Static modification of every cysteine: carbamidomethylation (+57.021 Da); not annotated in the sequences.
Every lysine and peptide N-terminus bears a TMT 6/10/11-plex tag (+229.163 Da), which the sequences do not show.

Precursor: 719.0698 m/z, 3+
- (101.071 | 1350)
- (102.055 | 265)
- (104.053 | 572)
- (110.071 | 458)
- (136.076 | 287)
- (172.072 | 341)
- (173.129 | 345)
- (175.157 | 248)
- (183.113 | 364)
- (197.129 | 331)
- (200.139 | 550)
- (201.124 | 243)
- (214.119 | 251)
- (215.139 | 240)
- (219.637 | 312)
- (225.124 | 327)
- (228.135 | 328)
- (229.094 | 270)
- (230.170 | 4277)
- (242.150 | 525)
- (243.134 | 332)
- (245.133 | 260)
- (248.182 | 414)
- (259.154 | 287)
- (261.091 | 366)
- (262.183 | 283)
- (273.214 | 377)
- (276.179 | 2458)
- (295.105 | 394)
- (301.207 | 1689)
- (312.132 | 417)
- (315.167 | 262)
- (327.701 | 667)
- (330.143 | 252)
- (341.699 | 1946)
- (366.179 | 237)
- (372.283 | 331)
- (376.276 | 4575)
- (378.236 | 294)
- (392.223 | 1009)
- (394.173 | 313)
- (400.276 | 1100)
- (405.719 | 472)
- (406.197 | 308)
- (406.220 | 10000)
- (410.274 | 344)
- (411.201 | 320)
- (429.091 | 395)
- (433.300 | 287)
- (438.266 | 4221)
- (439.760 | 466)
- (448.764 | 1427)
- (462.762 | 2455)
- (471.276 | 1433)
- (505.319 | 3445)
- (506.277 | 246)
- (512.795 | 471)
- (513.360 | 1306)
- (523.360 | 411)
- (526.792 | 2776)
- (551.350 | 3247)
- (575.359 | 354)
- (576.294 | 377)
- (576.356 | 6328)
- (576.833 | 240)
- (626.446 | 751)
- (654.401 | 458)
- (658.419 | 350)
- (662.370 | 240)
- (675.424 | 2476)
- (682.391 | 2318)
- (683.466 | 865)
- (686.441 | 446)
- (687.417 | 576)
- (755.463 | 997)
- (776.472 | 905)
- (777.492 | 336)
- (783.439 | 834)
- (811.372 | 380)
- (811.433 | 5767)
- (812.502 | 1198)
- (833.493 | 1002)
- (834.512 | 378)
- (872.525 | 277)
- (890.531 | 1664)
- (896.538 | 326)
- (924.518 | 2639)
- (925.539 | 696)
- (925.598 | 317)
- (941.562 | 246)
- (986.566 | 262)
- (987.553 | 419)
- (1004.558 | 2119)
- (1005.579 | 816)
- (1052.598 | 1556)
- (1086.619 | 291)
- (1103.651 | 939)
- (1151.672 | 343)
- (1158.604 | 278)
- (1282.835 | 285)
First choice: AHLMEIQVNGGTVAEK, 0.99
Elemental formula: C88[13C]8H161N23[15N]2O28S
Theoretical neutral mass: 2154.1873 Da
Share of listed intensity explained: 72%
Backbone bonds with an ion: 14 of 15
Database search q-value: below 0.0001
Protein match: Large ribosomal subunit protein uL3 (Rpl3, P21531)
Location: 178-193
Annotated peaks: 101.071 immonium Q; 102.055 immonium E; 104.053 immonium M; 110.071 immonium H; 172.072 int NG; 173.129 int TV-CO; 183.113 int TV-H2O; 200.139 int QV-CO; 201.124 int TV; 214.119 int VN; 215.139 int EI-CO; 219.637 b2(2+); 225.124 int EI-H2O; 228.135 int QV; 229.094 int NGG; 230.170 intact tag; 242.150 int IQ; 243.134 int EI; 245.133 int LM; 261.091 int ME; 273.214 a1; 276.179 b3(2+); 301.207 b1; 315.167 int GGTV; 330.143 int NGGT; 341.699 b4(2+); 376.276 y1; 406.220 b5(2+); 410.274 a2; 438.266 b2; 462.762 b6(2+); 505.319 y2; 523.360 a3; 526.792 b7(2+); 551.350 b3; 576.356 y3; 654.401 a4; 675.424 y4; 682.391 b4; 776.472 y5; 783.439 a5; 811.433 b5; 833.493 y6; 924.518 b6; 1004.558 y8

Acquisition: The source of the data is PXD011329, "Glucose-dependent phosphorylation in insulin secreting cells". The material is from Rattus norvegicus. The sample: strain: INS-1E; material: cell lysate; medium: Krebs-Ringer bicarbonate HEPES buffer; multiplexed conditions: high glucose 16.7 mM and low glucose 2.5 mM at 5, 30 and 60 min. Proteolysis was carried out with trypsin. The instrument was LTQ Orbitrap Elite.